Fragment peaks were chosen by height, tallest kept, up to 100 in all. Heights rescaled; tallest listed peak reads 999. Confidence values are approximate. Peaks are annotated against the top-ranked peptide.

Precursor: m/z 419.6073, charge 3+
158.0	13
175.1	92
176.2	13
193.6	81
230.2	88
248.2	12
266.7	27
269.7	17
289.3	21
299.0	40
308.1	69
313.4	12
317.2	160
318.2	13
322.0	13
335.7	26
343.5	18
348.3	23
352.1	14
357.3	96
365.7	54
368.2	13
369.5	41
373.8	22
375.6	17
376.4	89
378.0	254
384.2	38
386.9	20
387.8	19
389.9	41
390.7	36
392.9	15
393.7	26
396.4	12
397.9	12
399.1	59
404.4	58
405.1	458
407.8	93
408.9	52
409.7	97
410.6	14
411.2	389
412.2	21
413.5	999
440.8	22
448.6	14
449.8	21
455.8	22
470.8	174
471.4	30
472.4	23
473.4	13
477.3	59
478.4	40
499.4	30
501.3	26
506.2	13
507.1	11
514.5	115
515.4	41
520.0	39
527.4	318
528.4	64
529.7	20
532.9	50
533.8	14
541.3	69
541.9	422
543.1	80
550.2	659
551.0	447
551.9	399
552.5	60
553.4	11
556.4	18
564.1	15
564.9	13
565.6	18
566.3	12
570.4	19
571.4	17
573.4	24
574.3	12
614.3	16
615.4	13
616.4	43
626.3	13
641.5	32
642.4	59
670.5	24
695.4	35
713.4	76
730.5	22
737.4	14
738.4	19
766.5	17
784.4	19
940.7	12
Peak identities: y_1 +R (175.1) | y_4 +PTK(+229.16) (730.5) | y_4^2+ (365.7) | y_6^2+ +PL (470.8) | b_1 +(+229.16)-S (317.2) | b_3 +PL (527.4) | b_6^2+ +PTK(+229.16) (541.9) | y_2-H2O (514.5) | y_3-NH3 (616.4) | a_1 (289.3) | a_3 (499.4) | b_3 isotope (528.4)
Best candidate: (+229.16)-SPLPTK(+229.16)R
Estimated confidence: 80%
Could also be: none in contention
Neutral mass: 1255.800 Da

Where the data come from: The biological source of the sample is Homo sapiens. Protease for the digest: trypsin. Acquisition details: instrument Orbitrap Fusion Lumos, fragmentation CID. Low-resolution MS/MS; allow 0.5 m/z on fragment masses.